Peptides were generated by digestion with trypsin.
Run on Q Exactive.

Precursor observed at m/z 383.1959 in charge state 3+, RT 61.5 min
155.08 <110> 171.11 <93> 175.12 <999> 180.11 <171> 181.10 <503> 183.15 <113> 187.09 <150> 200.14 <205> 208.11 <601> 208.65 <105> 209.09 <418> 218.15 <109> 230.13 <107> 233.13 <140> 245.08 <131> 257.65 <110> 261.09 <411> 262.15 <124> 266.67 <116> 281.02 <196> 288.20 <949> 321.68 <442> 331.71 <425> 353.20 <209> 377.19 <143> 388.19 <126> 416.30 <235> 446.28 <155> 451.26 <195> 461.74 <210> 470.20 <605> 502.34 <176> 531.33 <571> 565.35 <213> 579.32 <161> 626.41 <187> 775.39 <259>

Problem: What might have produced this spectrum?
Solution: QPFDEDKLR
Probability correct: 0.99
Close rivals: none

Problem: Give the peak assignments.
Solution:
- y1, 175.12
- y2, 288.20
- b4-H2O, 470.20
- b2-H2O, 208.11
- y4, 531.33
- y5-H2O++, 321.68
- b2-NH3, 209.09
- y6, 775.39
- y3, 416.30
- y7++, 461.74
- y3-NH3++, 200.14
- p-H2O+++, 377.19
- DE internal, 245.08
- y6++, 388.19
- y4-NH3++, 257.65
- y3++, 208.65

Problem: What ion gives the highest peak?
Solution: m/z 175.12 is identified as y1, representing the last residue (R), charge 1+.